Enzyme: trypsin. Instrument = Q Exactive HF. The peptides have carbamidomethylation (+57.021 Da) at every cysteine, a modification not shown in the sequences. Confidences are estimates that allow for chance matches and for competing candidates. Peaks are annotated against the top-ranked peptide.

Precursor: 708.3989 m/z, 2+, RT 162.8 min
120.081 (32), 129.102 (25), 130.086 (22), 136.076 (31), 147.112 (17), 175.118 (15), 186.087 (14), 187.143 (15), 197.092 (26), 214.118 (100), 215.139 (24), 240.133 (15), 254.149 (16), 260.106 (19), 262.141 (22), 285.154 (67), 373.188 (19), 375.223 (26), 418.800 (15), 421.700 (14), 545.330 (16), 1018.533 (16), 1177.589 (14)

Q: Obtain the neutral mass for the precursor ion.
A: 1414.783 Da, which is the difference m/z − 1.00728 multiplied by 2.

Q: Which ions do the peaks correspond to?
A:
129.102,y_1-H2O
130.086,y_1-NH3
147.112,y_1
186.087,int NA
187.143,int LT-CO
197.092,b_2-NH3
214.118,b_2
215.139,int LT
260.106,int MQ
262.141,y_2
285.154,b_3
373.188,int LMQ
375.223,y_3
545.330,y_5

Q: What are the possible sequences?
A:
1) VNALTLMQAVLDK: firm

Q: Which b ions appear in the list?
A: b2 and b3.

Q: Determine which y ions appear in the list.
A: y1, y2, y3 and y5.